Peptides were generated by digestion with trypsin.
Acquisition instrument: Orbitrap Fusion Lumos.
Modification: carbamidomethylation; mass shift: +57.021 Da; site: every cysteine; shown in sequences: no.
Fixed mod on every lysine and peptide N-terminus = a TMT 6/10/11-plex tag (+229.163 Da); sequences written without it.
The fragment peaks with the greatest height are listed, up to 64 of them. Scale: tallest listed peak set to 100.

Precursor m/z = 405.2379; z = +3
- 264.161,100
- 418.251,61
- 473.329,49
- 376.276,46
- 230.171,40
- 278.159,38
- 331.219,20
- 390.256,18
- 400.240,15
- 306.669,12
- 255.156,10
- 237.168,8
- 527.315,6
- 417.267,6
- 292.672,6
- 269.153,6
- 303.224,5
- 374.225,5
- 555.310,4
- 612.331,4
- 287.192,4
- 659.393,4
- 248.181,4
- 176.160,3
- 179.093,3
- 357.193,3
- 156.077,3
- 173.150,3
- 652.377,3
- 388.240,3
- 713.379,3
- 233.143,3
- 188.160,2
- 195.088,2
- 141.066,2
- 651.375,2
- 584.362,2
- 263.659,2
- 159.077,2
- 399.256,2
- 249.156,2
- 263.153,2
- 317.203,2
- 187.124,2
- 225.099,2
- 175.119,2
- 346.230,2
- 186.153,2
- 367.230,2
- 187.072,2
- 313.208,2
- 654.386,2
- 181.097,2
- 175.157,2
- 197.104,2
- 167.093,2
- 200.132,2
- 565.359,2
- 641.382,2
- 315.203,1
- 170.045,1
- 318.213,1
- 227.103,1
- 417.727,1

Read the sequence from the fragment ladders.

The precursor ion at m/z 405.2379 carries charge 3+, so its neutral mass is 1212.692 Da.

The y ions, taken from the C-terminus, build up from water plus a proton (19.018):
y1 376.276: +357.258 = K(+229.16)
y2 473.329: +97.053 = P
y 659.393: +186.064 = a gap, perhaps W, or A + D, or E + G
Beyond the last y ion, up to the whole peptide (MH+): 554.31 = a gap of unknown composition

Start at 1.007 (a proton) and follow the b series from the N-terminus:
b1 331.219: +330.212 = T with the terminal +229.16
b2 418.251: +87.032 = S
b3 555.310: +137.059 = H
b4 612.331: +57.021 = G
Taking water and the last b ion from MH+ leaves 583.36 = a gap of unknown composition

Across the two ladders, b 612.331 to the complement of y 473.329: 129.05 = E

So the match is TSHGEPK, and its mass works out to 1212.687 Da.

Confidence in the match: firm
Assigned peaks:
y(1) 376.276
y(2) 473.329
y(2)++ 237.168
y(4) 659.393
b(1) 331.219
b(2) 418.251
b(3) 555.310
b(3)++ 278.159
b(4) 612.331
b(4)++ 306.669
y(3)-H2O 584.362
y(4)-H2O 641.382
b(2)-H2O 400.240
b(3)-H2O++ 269.153
a(1) 303.224
a(2) 390.256
a(3) 527.315
int GE-CO 159.077
int HG-CO 167.093
int GE 187.072
int HG 195.088
int SH-CO 197.104
int SH 225.099
int EP 227.103
intact tag 230.171